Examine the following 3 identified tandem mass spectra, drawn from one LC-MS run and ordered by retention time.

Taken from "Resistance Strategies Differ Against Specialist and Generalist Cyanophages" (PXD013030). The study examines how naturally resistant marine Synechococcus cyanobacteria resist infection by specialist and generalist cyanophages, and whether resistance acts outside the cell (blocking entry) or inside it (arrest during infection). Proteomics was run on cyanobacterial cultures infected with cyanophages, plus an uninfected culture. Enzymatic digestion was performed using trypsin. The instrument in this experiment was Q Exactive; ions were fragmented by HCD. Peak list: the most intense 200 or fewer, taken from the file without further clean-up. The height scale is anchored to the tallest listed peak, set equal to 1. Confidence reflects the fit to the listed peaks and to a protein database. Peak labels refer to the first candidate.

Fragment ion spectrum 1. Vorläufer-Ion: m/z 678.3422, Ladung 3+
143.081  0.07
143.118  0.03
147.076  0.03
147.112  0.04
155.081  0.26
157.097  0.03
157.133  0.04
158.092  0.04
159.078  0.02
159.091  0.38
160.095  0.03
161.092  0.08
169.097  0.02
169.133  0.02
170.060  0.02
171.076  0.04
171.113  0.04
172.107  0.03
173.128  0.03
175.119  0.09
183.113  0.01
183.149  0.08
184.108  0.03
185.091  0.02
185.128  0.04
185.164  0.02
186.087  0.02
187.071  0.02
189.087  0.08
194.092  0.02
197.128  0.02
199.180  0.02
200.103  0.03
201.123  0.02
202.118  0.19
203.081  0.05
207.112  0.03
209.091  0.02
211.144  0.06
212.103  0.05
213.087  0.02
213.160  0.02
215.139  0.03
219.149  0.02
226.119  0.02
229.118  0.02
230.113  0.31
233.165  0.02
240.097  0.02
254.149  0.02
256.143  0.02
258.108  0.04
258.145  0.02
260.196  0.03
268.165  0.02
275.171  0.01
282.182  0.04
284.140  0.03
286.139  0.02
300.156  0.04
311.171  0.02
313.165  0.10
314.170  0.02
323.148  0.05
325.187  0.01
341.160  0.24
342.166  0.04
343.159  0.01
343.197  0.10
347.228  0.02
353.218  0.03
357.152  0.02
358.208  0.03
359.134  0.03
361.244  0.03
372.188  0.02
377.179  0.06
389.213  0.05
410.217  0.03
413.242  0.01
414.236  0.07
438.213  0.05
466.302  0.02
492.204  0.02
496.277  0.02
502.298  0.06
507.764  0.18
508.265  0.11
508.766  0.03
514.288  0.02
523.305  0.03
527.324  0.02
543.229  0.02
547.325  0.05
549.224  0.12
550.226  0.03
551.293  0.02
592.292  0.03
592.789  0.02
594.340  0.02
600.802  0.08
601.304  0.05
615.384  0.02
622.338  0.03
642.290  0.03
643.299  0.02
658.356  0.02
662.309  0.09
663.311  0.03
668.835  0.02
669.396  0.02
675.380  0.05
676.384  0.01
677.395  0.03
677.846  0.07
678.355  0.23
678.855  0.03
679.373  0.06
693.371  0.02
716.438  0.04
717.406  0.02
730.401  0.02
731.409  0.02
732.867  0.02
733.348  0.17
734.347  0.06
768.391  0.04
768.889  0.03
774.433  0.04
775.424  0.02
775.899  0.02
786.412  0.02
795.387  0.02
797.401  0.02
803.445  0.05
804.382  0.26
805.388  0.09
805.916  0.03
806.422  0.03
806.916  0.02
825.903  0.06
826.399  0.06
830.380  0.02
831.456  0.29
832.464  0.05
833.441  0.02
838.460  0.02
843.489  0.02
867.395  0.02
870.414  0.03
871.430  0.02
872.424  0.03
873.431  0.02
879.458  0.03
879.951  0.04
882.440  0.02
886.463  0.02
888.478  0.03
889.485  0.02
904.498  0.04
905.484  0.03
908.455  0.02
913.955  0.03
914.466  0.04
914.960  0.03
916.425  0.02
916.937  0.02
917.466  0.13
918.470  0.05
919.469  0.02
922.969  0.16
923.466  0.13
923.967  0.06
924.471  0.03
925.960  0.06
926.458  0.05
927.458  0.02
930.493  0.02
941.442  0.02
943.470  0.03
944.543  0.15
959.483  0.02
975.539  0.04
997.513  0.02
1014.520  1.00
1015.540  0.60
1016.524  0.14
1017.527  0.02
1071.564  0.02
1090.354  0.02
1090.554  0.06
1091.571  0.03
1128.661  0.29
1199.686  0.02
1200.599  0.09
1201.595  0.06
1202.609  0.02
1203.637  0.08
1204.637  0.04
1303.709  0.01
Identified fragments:
* 147.112 = y1
* 159.091 = imm. W
* 160.095 = imm. W isotope
* 161.092 = a2
* 171.076 = b2-H2O
* 189.087 = b2
* 258.108 = b3-H2O
* 260.196 = y2
* 357.152 = b7-H2O(2+)
* 361.244 = y3
* 547.325 = y4
* 658.356 = y5-NH3
* 675.380 = y5
* 676.384 = y5 isotope
* 768.391 = y13-H2O(2+)
* 768.889 = y13-H2O(2+) isotope
* 786.412 = y6-NH3
* 797.401 = y14-NH3(2+)
* 803.445 = y6
* 805.916 = y14(2+)
* 806.422 = y14(2+) isotope
* 806.916 = y14(2+) 2nd isotope
* 830.380 = b8
* 879.458 = y15(2+)
* 886.463 = y7-H2O
* 904.498 = y7
* 913.955 = y16-H2O(2+)
* 914.466 = y16-NH3(2+)
* 914.960 = y16-NH3(2+) isotope
* 922.969 = y16(2+)
* 923.466 = y16(2+) isotope
* 923.967 = y16(2+) 2nd isotope
* 924.471 = y16(2+) 3rd isotope
* 943.470 = b9
* 975.539 = y8
* 1090.554 = y9
* 1203.637 = y10
* 1204.637 = y10 isotope
Candidate: STSFGNHVLDATQQWTLK, probability 0.99
PTMs: none

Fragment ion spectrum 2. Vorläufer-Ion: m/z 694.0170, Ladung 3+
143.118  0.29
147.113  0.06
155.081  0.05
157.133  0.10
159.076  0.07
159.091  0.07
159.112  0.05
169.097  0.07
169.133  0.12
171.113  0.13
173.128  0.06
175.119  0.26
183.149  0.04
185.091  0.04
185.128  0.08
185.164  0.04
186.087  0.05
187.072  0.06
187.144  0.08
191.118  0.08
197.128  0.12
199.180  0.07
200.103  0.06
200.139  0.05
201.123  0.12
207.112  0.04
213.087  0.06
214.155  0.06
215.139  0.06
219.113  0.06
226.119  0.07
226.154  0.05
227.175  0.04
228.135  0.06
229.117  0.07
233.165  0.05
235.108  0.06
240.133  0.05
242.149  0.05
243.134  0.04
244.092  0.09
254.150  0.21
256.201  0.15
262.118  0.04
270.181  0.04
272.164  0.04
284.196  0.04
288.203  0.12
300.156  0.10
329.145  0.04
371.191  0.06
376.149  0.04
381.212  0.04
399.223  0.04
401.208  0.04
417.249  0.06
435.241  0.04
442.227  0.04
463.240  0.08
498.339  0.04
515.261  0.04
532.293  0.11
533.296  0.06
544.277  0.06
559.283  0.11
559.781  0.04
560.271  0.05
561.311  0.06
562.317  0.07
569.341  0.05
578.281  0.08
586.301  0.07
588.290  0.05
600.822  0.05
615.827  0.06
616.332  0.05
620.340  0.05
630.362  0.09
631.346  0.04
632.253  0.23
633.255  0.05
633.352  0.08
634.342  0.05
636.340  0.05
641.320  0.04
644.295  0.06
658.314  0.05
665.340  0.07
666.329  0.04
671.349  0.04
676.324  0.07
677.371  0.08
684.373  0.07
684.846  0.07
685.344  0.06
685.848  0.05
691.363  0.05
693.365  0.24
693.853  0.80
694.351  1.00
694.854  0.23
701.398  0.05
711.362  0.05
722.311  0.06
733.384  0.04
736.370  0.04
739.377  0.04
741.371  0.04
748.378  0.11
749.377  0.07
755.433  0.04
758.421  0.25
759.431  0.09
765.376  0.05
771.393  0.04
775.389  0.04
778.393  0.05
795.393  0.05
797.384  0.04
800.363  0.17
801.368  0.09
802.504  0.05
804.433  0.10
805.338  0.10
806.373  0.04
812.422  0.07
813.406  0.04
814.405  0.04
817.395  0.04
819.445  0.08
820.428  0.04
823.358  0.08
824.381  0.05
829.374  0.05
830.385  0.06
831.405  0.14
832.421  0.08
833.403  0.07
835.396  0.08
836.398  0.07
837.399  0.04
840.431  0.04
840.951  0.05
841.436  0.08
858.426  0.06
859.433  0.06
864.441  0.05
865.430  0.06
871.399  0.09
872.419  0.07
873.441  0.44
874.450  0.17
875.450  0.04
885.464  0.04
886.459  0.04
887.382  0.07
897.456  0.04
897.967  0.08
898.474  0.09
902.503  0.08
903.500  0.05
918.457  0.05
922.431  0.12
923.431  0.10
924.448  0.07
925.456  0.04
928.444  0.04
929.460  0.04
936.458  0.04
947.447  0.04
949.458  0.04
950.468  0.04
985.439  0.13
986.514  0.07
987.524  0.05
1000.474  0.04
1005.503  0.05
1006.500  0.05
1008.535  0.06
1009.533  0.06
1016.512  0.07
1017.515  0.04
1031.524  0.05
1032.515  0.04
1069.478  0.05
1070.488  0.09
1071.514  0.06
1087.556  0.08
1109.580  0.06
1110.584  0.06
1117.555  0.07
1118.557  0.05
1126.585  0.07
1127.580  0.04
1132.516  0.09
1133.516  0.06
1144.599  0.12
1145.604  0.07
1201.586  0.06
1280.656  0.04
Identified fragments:
* 175.119 = y1
* 191.118 = a2
* 219.113 = b2
* 242.149 = internal GAL
* 244.092 = internal N(deam)GA
* 288.203 = y2
* 371.191 = y7-NH3(2+)
* 417.249 = y3
* 620.340 = y12-H2O(2+)
* 630.362 = y5
* 671.349 = y13-NH3(2+)
* 684.373 = y6-NH3
* 701.398 = y6
* 722.311 = b7
* 758.421 = y7
* 759.431 = y7 isotope
* 823.358 = b8
* 873.441 = y8
* 874.450 = y8 isotope
* 875.450 = y8 2nd isotope
* 936.458 = b9
* 986.514 = y9
* 987.524 = y9 isotope
* 1087.556 = y10
* 1126.585 = y11-H2O
* 1127.580 = y11-H2O isotope
* 1144.599 = y11
* 1145.604 = y11 isotope
Candidate: FAM(ox)N(deam)GALTIGTLDGANVEIR, probability 0.90
PTMs: oxidation on M3 and deamidation on N4

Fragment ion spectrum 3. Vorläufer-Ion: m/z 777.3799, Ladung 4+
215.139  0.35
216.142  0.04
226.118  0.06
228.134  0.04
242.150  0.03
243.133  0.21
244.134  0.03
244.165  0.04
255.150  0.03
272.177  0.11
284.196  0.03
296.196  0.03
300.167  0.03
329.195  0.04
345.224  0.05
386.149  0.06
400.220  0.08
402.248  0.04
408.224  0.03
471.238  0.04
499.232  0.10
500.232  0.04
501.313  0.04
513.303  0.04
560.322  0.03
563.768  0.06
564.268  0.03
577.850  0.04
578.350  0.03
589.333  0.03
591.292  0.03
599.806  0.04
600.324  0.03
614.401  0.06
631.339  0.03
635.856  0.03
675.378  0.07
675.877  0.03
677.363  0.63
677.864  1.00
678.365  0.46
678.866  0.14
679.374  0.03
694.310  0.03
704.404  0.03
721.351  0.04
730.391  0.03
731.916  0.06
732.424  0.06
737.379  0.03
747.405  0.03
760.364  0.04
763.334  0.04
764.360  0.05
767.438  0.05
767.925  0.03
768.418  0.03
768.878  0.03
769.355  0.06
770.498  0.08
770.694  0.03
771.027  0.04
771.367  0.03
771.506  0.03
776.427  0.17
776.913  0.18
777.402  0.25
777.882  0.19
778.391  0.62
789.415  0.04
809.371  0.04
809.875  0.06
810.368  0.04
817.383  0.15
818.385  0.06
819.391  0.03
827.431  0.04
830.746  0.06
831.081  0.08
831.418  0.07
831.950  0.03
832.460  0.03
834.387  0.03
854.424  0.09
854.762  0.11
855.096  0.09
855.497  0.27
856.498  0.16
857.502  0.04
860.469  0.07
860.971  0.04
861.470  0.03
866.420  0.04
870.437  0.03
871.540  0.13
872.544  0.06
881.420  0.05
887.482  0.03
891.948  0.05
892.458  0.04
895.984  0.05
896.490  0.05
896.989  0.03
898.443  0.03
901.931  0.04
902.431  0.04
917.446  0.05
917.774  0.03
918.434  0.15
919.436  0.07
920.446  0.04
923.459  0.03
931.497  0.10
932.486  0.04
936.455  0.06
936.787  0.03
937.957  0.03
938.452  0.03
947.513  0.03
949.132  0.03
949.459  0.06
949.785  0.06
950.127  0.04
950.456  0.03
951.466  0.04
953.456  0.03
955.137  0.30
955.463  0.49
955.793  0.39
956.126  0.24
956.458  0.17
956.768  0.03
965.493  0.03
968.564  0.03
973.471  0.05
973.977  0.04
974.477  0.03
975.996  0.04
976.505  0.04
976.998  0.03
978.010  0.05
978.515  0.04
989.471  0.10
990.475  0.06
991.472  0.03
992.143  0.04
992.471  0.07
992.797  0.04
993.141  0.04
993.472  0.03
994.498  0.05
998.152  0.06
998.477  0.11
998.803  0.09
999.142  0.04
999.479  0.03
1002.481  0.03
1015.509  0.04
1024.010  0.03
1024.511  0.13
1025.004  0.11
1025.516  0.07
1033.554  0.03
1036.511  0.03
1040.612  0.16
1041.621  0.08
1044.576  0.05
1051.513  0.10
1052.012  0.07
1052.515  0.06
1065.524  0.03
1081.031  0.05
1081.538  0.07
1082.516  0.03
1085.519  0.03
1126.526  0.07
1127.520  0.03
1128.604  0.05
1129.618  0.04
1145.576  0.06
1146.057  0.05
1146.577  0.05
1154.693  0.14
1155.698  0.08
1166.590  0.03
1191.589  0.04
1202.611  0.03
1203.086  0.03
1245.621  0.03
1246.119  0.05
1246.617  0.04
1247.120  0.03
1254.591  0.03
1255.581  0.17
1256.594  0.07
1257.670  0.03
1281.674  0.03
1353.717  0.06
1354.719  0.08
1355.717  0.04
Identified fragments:
* 215.139 = a2
* 216.142 = a2 isotope
* 243.133 = b2
* 244.134 = b2 isotope
* 345.224 = y3
* 563.768 = y10(2+)
* 564.268 = y10(2+) isotope
* 591.292 = y5
* 817.383 = y7
* 818.385 = y7 isotope
* 819.391 = y7 2nd isotope
* 830.746 = y22(3+)
* 831.081 = y22(3+) isotope
* 831.418 = y22(3+) 2nd isotope
* 854.424 = y23(3+)
* 854.762 = y23(3+) isotope
* 855.096 = y23(3+) 2nd isotope
* 917.446 = b18-H2O(2+)
* 918.434 = y8
* 919.436 = y8 isotope
* 920.446 = y8 2nd isotope
* 955.137 = y27(3+)
* 955.463 = y27(3+) isotope
* 955.793 = y27(3+) 2nd isotope
* 956.126 = y27(3+) 3rd isotope
* 989.471 = y9
* 990.475 = y9 isotope
* 991.472 = y9 2nd isotope
* 998.152 = y28(3+)
* 1015.509 = y18-H2O(2+)
* 1024.511 = y18(2+)
* 1025.004 = y18(2+) isotope
* 1081.031 = y19(2+)
* 1081.538 = y19(2+) isotope
* 1085.519 = b21-H2O(2+)
* 1126.526 = y10
* 1127.520 = y10 isotope
* 1145.576 = y20(2+)
* 1245.621 = y22(2+)
* 1246.119 = y22(2+) isotope
* 1246.617 = y22(2+) 2nd isotope
* 1247.120 = y22(2+) 3rd isotope
* 1254.591 = y11
Candidate: LEGGGMASLELHEEIVSVQHATPEMDVAR via the M+1 peak, probability 0.90
PTMs: none